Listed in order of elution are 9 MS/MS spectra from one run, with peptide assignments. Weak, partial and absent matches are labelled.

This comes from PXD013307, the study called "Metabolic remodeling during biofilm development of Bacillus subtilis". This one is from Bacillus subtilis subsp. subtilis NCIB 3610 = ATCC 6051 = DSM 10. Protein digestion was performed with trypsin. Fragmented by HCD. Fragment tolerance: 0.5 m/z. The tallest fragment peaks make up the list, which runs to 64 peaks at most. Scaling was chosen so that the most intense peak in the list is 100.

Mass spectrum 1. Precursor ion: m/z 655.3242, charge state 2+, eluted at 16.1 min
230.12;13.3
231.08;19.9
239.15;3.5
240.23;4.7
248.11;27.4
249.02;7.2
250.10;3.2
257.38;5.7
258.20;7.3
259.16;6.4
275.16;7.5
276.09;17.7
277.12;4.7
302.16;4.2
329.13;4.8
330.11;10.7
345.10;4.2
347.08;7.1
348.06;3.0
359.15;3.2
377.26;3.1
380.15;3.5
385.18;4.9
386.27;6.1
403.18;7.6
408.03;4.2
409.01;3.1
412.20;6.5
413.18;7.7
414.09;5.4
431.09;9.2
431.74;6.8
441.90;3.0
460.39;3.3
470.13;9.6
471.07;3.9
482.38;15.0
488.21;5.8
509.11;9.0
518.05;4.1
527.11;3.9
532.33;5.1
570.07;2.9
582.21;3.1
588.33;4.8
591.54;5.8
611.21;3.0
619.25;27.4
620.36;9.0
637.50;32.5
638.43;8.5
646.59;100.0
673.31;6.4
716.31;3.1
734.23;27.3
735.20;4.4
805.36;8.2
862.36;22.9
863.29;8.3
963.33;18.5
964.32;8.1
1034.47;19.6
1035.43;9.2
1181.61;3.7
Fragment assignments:
275.16  y2
403.18  y3
532.33  y4
619.25  y5
734.23  y6
805.36  y7
862.36  y8
431.74  y8^2+
963.33  y9
482.38  y9^2+
1034.47  y10
1181.61  y11
276.09  b2
347.08  b3
1035.43  b10
385.18  y3-H2O
386.27  y3-NH3
716.31  y6-H2O
329.13  b3-H2O
330.11  b3-NH3
431.09  b4-NH3
488.21  b5-NH3
673.31  b7-H2O
248.11  a2
646.59  prec-H2O^2+
620.36  y5 13C
735.20  y6 13C
863.29  y8 13C
964.32  y9 13C
Sequence: QFATGAN[Deamidated]SEQKK
P(correct): 0.95
Also possible: none in contention
Modified residues: deamidation on N7; Chemical formula: C55H88N16O21; Monoisotopic mass: 1308.6310 Da; Mass error: +2.2 ppm; Protein: 5-methyltetrahydropteroyltriglutamate--homocysteine methyltransferase (metE, P80877); Taxon: Bacillus subtilis; Residues whose order the peaks leave open: none

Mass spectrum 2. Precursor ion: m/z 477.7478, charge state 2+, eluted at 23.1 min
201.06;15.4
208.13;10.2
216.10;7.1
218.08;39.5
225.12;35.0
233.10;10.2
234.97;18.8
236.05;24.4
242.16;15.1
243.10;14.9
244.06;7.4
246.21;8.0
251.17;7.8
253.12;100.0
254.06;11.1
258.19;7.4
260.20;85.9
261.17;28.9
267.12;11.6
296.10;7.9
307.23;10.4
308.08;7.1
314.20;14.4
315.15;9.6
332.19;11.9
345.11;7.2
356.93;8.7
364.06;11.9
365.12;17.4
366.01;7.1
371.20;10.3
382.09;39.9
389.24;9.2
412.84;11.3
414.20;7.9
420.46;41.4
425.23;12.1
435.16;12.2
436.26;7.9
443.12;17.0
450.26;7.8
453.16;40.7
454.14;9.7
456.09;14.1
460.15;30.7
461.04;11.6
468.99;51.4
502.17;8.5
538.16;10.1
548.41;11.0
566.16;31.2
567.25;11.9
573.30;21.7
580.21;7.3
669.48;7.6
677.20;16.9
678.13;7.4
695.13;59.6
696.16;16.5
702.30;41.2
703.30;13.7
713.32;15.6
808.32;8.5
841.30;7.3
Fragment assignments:
260.20  y2
389.24  y3
502.17  y4
573.30  y5
702.30  y6
420.46  y7^2+
253.12  b2
382.09  b3
453.16  b4
566.16  b5
695.13  b6
808.32  b7
242.16  y2-H2O
371.20  y3-H2O
234.97  b2-H2O
236.05  b2-NH3
364.06  b3-H2O
365.12  b3-NH3
435.16  b4-H2O
677.20  b6-H2O
225.12  a2
468.99  prec-H2O^2+
454.14  b4 13C
567.25  b5 13C
696.16  b6 13C
703.30  y6 13C
Sequence: N[Deamidated]HEALEIK
P(correct): 0.98
Also possible: none in contention
Modified residues: deamidation on N1; Chemical formula: C41H67N11O15; Monoisotopic mass: 953.4818 Da; Mass error: -0.8 ppm; Protein: Large ribosomal subunit protein uL10 (rplJ, P42923); Taxon: Bacillus subtilis; Residues whose order the peaks leave open: none

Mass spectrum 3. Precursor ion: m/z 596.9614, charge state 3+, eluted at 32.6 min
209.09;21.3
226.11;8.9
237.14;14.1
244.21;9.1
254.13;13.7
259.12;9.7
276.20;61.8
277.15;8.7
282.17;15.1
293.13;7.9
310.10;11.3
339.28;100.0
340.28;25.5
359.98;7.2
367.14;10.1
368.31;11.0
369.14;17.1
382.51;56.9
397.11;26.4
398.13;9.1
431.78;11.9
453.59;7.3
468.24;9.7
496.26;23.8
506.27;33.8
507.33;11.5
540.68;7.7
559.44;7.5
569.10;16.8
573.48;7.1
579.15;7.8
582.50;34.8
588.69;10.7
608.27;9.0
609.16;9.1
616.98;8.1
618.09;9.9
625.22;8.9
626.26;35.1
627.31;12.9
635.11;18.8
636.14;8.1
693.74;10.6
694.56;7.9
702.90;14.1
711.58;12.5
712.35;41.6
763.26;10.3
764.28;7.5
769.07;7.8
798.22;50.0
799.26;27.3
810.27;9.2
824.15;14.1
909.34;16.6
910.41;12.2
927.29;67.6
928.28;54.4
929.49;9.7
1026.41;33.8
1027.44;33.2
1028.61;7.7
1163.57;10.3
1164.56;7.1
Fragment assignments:
276.20  y2
506.27  y4
635.11  y5
798.22  y6
927.29  y7
1026.41  y8
1163.57  y9
582.50  y9^2+
810.27  y14^2+
254.13  b3
367.14  b4
626.26  b7
763.26  b8
382.51  b8^2+
431.78  b9^2+
496.26  b10^2+
259.12  y2-NH3
909.34  y7-H2O
702.90  y12-H2O^2+
608.27  b7-H2O
226.11  a3
618.09  y10^2+ or y5-NH3
507.33  y4 13C
627.31  b7 13C
636.14  y5 13C
799.26  y6 13C
910.41  y7-H2O 13C
1164.56  y9 13C
Sequence: GIT[Dehydrated]ISTAHVEYETETR
P(correct): 0.45
Also possible: GITIST[Dehydrated]AHVEYETETR, probability 0.25; GITIS[Dehydrated]TAHVEYETETR, probability 0.15
Protein: Elongation factor Tu (tuf, P33166); Taxon: Bacillus subtilis

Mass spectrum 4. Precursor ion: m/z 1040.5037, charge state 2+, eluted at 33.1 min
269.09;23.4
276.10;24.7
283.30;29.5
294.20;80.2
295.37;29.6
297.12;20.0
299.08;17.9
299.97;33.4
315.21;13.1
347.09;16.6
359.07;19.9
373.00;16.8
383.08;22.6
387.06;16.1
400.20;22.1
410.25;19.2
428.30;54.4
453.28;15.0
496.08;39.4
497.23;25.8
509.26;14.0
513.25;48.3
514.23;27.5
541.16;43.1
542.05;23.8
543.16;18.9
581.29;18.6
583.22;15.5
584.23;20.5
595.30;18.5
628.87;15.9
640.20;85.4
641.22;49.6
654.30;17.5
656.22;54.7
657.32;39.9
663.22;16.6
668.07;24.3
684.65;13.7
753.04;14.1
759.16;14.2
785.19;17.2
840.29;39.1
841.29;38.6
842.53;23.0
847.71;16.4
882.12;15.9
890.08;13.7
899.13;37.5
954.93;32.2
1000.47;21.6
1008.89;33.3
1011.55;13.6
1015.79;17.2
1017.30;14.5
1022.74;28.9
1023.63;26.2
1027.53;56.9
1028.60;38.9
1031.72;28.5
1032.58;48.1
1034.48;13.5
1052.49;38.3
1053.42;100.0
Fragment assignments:
294.20  y2
496.08  y4
583.22  y5
640.20  y6
840.29  y8
1052.49  y10
315.21  b3
428.30  b4
541.16  b5
656.22  b6
785.19  b7
899.13  b8
1027.53  b9
276.10  y2-H2O
297.12  b3-H2O
410.25  b4-H2O
400.20  a4
1028.60  b9 13C
Sequence: KGEIIDENQPDSIGSSDFK with an M+1 precursor
P(correct): 0.99
Also possible: none in contention
Modified residues: none; Chemical formula: C88H139N23O35; Monoisotopic mass: 2077.9804 Da; Protein: Response regulator aspartate phosphatase I (rapI, P96649); Taxon: Bacillus subtilis; Residues whose order the peaks leave open: K1-E3, P10-D11, S12-I13, S16-D17, F18-K19

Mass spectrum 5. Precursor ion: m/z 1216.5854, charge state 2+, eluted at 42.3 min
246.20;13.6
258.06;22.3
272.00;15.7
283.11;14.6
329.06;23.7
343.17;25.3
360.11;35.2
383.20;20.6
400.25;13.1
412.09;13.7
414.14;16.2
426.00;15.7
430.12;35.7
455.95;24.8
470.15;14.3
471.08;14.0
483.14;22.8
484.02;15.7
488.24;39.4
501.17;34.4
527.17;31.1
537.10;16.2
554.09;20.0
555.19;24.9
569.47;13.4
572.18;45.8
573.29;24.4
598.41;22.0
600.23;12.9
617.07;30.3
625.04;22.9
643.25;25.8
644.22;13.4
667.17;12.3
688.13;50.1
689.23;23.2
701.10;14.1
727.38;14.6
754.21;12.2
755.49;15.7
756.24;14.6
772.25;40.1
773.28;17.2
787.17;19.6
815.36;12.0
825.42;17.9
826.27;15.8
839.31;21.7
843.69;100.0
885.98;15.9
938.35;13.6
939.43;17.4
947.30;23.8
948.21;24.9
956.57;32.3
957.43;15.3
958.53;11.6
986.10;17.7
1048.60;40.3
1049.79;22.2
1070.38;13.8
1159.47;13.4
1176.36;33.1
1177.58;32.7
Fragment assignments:
246.20  y2
360.11  y3
488.24  y4
617.07  y5
688.13  y6
787.17  y7
947.30  y8
1048.60  y9
1176.36  y10
430.12  b4
501.17  b5
572.18  b6
643.25  b7
772.25  b8
956.57  b10
343.17  y3-NH3
470.15  y4-H2O
600.23  y5-NH3
1159.47  y10-NH3
283.11  b3-H2O
412.09  b4-H2O
483.14  b5-H2O
554.09  b6-H2O
555.19  b6-NH3
754.21  b8-H2O
825.42  b9-H2O
938.35  b10-H2O
939.43  b10-NH3
815.36  a9
644.22  b7 13C
689.23  y6 13C
773.28  b8 13C
957.43  b10 13C
1049.79  y9 13C
Sequence: ATQEAAAEALLADQTC[Carbamidomethyl]VAEQNAR with an M+1 precursor
P(correct): 0.99
Also possible: none in contention
Modified residues: carbamidomethylation on C16; Chemical formula: C98H163N31O39S; Monoisotopic mass: 2430.1445 Da; Protein: L-glutamine--4-(methylsulfanyl)-2-oxobutanoate aminotransferase (mtnE, O31665); Taxon: Bacillus subtilis; Residues whose order the peaks leave open: A1-E4, A9-L10, L11-D13, A22-R23

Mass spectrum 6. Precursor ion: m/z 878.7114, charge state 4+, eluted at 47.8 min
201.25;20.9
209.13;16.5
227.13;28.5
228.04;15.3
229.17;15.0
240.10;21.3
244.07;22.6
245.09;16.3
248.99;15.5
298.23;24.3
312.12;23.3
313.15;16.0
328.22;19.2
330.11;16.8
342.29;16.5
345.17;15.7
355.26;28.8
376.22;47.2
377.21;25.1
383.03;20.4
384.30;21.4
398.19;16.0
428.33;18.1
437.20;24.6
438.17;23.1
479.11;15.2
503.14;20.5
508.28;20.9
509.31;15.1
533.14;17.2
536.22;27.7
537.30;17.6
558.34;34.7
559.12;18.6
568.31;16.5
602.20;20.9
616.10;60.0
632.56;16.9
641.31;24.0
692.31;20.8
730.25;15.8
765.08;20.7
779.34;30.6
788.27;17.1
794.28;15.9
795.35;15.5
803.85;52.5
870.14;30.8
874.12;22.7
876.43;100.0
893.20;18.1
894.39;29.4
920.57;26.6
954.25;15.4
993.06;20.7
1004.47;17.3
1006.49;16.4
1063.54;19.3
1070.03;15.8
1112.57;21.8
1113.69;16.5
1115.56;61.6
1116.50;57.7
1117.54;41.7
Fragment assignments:
345.17  y3
533.14  y5
779.34  y7
876.43  y8
1004.47  y9
616.10  y11^2+
437.20  b4
536.22  b5
893.20  b8
1006.49  b9
1063.54  b10
1115.56  y10-H2O
803.85  b15^2+ or y14^2+
874.12  prec-H2O^4+
Sequence: VAEHVLDEIGITSNKN[Deamidated]AIPYDPEKPFVTSGIR with an M+1 precursor
P(correct): 0.45
Also possible: VAEHVLDEIGITSN[Deamidated]KNAIPYDPEKPFVTSGIR with an M+1 precursor, probability 0.40
Protein: Serine hydroxymethyltransferase (glyA, P39148); Taxon: Bacillus subtilis

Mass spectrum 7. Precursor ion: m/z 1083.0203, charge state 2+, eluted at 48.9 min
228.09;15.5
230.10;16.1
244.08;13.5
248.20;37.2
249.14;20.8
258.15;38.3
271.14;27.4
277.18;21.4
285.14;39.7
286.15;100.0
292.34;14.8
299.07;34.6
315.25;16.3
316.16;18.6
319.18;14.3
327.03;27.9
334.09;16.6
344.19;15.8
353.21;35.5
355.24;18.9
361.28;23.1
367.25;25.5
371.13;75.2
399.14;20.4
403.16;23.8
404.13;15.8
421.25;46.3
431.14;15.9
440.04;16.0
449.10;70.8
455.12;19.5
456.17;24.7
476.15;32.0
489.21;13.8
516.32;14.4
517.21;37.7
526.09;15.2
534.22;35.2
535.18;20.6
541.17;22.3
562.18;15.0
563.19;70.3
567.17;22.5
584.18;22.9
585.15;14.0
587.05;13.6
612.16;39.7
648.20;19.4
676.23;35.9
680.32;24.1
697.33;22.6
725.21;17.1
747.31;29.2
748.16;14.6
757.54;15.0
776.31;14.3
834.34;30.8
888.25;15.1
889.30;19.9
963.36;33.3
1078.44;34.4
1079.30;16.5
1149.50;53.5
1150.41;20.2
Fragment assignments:
248.20  y2
361.28  y3
476.15  y4
563.19  y5
676.23  y6
747.31  y7
834.34  y8
963.36  y9
1078.44  y10
1149.50  y11
286.15  b3
399.14  b4
562.18  b5
725.21  b6
888.25  b7
258.15  a3
371.13  a4
534.22  a5
697.33  a6
748.16  y7 13C
1079.30  y10 13C
1150.41  y11 13C
Sequence: IN[Deamidated]GIYYYQADESALSDITK
P(correct): 0.85
Also possible: none in contention
Modified residues: deamidation on N2; Chemical formula: C97H145N21O35; Monoisotopic mass: 2164.0212 Da; Mass error: +2.2 ppm; Residues whose order the peaks leave open: I1-G3, T18-K19

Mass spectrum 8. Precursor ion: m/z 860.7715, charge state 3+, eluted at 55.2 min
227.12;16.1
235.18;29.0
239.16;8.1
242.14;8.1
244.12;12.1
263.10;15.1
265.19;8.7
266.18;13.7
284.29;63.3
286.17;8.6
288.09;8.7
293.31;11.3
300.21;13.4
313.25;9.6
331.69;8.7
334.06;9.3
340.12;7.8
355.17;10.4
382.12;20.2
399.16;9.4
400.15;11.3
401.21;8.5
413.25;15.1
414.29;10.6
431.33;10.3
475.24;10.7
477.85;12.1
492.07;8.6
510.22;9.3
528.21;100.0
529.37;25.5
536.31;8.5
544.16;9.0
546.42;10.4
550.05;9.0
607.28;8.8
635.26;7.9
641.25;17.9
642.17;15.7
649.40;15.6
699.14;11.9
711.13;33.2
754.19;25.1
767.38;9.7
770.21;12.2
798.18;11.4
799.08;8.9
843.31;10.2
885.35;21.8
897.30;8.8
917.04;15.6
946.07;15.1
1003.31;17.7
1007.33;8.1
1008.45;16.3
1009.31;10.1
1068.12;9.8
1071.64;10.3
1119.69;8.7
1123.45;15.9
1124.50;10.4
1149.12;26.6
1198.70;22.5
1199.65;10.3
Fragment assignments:
431.33  y3
528.21  y4
641.25  y5
754.19  y6
885.35  y7
1071.64  y8
536.31  y8^2+
649.40  y10^2+
917.04  y15^2+
1198.70  y20^2+
510.22  y4-H2O
266.18  b3-H2O or y2-H2O
284.29  y2 or b3
1149.12  y19^2+ or b20^2+
529.37  y4 13C
Sequence: AIVYEN[Deamidated]GPHVTTPEWMLLPFHK
P(correct): 0.75
Also possible: none in contention

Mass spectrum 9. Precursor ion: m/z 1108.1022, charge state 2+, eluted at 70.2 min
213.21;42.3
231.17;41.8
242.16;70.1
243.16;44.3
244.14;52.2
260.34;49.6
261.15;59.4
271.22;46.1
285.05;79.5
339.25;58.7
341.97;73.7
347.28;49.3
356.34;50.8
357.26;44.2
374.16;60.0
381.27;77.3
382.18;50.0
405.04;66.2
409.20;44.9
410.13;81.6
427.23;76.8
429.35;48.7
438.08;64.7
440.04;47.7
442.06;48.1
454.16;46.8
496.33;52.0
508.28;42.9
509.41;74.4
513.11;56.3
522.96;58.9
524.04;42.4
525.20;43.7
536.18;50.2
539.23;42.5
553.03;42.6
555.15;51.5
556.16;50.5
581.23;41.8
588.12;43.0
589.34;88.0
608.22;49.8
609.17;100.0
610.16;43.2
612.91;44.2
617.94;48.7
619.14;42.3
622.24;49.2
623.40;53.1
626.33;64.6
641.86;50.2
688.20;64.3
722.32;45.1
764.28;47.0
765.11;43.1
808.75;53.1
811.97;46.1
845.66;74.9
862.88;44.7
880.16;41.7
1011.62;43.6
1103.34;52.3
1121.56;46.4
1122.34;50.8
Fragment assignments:
381.27  y3
509.41  y4
622.24  y5
285.05  b3
356.34  b4
427.23  b5
555.15  b6
626.33  b7
409.20  b5-H2O
764.28  y7 or b9-H2O
Sequence: NGIAAQAVGIAQGALDAALQYAK with an M+1 precursor
P(correct): 0.90
Also possible: none in contention
Modified residues: none; Chemical formula: C97H160N28O31; Monoisotopic mass: 2213.1804 Da; Protein: Acyl-CoA dehydrogenase (acdA, P45867); Taxon: Bacillus subtilis; Residues whose order the peaks leave open: N1-I3, V8-A18, Y21-K23